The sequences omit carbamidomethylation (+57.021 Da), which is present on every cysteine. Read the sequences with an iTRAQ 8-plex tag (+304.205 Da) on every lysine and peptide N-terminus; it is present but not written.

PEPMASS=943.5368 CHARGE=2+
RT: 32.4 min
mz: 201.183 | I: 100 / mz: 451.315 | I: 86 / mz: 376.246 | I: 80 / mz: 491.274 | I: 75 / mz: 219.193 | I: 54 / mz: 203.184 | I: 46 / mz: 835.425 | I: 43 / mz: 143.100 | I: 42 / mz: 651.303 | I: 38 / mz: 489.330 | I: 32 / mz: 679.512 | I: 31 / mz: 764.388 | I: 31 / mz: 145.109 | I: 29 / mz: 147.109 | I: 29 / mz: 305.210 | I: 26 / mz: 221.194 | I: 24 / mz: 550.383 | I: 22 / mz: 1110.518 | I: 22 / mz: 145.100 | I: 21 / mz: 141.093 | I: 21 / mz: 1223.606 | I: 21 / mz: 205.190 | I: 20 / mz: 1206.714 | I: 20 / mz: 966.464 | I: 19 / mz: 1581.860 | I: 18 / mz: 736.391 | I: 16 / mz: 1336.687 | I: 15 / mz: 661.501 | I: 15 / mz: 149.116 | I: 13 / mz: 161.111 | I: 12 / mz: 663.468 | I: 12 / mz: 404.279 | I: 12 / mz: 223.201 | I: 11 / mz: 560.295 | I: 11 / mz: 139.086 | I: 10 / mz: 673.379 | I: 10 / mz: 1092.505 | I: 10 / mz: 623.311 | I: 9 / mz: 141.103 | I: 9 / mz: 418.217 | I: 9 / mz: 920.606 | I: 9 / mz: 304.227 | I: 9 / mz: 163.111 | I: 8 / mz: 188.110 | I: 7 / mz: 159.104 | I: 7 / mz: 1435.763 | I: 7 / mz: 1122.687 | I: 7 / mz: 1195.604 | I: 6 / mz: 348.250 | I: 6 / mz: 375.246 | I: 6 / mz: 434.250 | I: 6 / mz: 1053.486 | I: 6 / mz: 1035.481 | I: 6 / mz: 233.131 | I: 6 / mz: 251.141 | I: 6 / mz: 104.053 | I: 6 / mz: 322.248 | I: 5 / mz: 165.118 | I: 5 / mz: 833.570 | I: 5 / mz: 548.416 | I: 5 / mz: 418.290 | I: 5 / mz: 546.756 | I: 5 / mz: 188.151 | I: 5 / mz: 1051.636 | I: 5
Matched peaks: y1 at 451.32 | y2 at 550.38 | y3 at 663.47 | y5 at 833.57 | y6 at 920.61 | y7 at 1051.64 | y8 at 1122.69 | b1 at 376.25 | b2 at 491.27 | b3 at 651.30 | b4 at 764.39 | b5 at 835.43 | b6 at 966.46 | b7 at 1053.49 | b8 at 1110.52 | b9 at 1223.61 | b10 at 1336.69 | b11 at 1435.76 | b7-H2O at 1035.48 | b8-H2O at 1092.51 | a1 at 348.25 | a3 at 623.31 | a4 at 736.39 | a9 at 1195.60 | imm(M) at 104.05 | intact tag at 305.21
Peptide candidates:
1. ADCIAMSGLLVK, probability 99%
Chemical formula: C68[13C]14H144N20[15N]2O23S2 | Theoretical neutral mass: 1885.0626 Da | Cleavages seen: 11 of 11 | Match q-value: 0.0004 | Taxon: Microcystis aeruginosa

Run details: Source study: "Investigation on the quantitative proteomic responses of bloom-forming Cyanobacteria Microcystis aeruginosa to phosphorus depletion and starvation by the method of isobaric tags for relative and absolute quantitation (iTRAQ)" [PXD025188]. organism=Microcystis aeruginosa. The study asks how phosphorus limitation changes the proteome of the bloom-forming cyanobacterium Microcystis aeruginosa FACHB-905 and its microcystin production. Cultures were grown for 7 days at 5.4, 0.054 or 0 mg/L phosphorus, and biological replicates were combined in one 8-plex iTRAQ experiment. The runs are the 15 SCX fractions of that single labelled mixture. The sample: strain: FACHB-905; material: cells; medium: BG-11 with varied phosphorus; time: 7 days; mixed conditions: phosphorus 5.4 mg/L (2 replicates), 0.054 mg/L (3 replicates), 0 mg/L (3 replicates); fraction: SCX fraction 5. Protease: trypsin. MS2 spectra: HCD, acquired on Q Exactive HF.